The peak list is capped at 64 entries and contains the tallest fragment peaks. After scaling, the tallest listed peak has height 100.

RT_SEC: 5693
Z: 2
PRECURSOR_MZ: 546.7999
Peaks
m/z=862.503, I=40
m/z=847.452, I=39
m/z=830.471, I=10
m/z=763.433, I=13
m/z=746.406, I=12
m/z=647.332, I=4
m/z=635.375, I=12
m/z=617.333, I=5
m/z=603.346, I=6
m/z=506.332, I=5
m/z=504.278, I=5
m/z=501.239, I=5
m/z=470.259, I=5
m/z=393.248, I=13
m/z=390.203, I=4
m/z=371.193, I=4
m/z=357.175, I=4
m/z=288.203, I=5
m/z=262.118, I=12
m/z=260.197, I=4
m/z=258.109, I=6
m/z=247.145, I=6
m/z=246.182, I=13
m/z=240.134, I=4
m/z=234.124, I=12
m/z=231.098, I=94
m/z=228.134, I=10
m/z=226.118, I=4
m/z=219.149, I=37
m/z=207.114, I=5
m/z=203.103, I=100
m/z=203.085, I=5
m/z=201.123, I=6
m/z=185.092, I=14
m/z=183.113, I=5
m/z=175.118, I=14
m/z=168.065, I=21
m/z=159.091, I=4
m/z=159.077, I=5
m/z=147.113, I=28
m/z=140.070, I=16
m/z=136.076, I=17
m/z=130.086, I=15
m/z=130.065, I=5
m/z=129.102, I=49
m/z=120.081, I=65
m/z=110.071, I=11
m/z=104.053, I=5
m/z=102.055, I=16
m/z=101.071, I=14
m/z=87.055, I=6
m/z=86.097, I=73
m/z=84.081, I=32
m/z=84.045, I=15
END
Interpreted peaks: 84.045 imm. E-H2O, 84.081 imm. K-NH3, 86.097 imm. L/I, 101.071 imm. Q, 102.055 imm. E, 120.081 imm. F, 129.102 y1-H2O, 130.086 y1-NH3, 147.113 y1, 203.103 a2, 219.149 internal-FV-CO, 228.134 internal-VQ, 231.098 b2, 246.182 y2, 247.145 internal-FV, 258.109 internal-QE, 357.175 internal-EVQ, 371.193 internal-QEL, 390.203 internal-ELF, 393.248 y3, 470.259 internal-VQEL, 506.332 y4, 635.375 y5, 746.406 y6-NH3, 763.433 y6, 862.503 y7
Suggested sequence: TEVQELFVK
Estimated confidence: confident
PTMs: none
Theoretical neutral mass: 1091.5863 Da
Precursor error: -0.9 ppm
Intensity explained: 73%
Backbone bonds with an ion: 7 of 8
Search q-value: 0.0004
Protein match: 1-phosphatidylinositol 4,5-bisphosphate phosphodiesterase beta egl-8 (egl-8, G5EBH0)
Position in protein: 248-256
Observed mass: 1091.585 Da

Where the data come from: The sample under study is from Caenorhabditis elegans. Experimental condition: material: whole animals, neuronal proteins labelled by TurboID; genotype: pan-neuronal pkc-1(A160E) gain of function; pan-neuronal TurboID; time: young adult; extract: streptavidin-enriched proteins, total peptides. For digestion, trypsin was used. For these measurements the instrument was Q Exactive HF and fragmentation was done by HCD.